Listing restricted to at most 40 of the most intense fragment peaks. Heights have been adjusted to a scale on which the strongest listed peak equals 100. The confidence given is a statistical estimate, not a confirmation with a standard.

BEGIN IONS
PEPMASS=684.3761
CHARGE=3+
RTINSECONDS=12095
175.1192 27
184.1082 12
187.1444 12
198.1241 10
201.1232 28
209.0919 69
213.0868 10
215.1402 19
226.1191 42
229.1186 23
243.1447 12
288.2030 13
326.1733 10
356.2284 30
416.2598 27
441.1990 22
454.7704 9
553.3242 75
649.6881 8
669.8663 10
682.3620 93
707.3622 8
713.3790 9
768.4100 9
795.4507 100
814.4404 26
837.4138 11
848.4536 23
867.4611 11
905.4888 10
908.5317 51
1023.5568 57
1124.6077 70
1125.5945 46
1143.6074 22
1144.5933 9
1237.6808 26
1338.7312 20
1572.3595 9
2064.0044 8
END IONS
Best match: NKLDLETLTDILQ(deam)HQIR
Est. probability: 65%
Competing matches: NKLDLETLTDILEHQIR [35%]
The fragments do not clearly separate these candidates.
Fragment annotation under the best match:
175.1192 → y1
187.1444 → TL-CO internal
201.1232 → LD-CO internal
215.1402 → TL internal
226.1191 → b2-NH3
229.1186 → LD internal
243.1447 → b2
288.2030 → y2
356.2284 → b3
416.2598 → y3
454.7704 → y7^2+
553.3242 → y4
669.8663 → y11^2+
682.3620 → y5
713.3790 → b6
795.4507 → y6
814.4404 → b7
848.4536 → y14^2+
908.5317 → y7
1023.5568 → y8
1124.6077 → y9
1125.5945 → b10-H2O
1143.6074 → b10
1237.6808 → y10
1338.7312 → y11

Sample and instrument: organism=Homo sapiens. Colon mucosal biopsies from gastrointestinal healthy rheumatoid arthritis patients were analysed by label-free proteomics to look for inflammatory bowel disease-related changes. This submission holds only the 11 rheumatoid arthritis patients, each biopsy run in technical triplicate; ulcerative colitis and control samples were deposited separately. Recorded for this sample: material: colon mucosa biopsy; clinical group: rheumatoid arthritis, gastrointestinal healthy; method: label-free LC-MS/MS, Q Exactive Plus, positive DDA. The digesting enzyme was trypsin. Fragmentation was done with HCD.